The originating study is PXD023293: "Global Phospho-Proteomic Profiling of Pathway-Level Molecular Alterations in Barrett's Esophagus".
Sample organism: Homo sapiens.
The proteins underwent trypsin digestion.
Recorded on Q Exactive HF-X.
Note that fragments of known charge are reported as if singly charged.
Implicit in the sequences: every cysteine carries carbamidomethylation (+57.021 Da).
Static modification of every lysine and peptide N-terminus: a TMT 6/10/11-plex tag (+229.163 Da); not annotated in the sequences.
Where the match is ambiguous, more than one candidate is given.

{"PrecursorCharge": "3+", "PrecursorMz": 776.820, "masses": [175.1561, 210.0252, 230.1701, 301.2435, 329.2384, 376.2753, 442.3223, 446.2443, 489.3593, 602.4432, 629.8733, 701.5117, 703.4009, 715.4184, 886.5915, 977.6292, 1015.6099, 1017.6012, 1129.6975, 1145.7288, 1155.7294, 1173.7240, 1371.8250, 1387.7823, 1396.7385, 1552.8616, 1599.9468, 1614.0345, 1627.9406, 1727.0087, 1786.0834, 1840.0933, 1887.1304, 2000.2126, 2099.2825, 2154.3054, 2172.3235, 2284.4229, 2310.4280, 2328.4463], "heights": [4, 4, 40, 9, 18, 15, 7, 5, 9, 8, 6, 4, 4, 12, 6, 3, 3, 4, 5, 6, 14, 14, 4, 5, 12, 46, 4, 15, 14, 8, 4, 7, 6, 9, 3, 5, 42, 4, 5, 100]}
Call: VITGDTKPTAGQVLLK, 99%
Theoretical neutral mass: 2327.4397 Da | Matched intensity: 67%
Identified fragments: cleaved tag at 230.1701, a1 at 301.2435, b1 at 329.2384, y1 at 376.2753, b2 at 442.3223, y2 at 489.3593, y3 at 602.4432, y4 at 701.5117, b5 at 715.4184, y6 at 886.5915, a7 at 1145.7288, y9 at 1155.7294, b7 at 1173.7240, b9 at 1371.8250, a12 at 1599.9468, y11 at 1614.0345, b12 at 1627.9406, b13 at 1727.0087, y13 at 1786.0834, b14 at 1840.0933, y14 at 1887.1304, y15 at 2000.2126, precursor at 2328.4463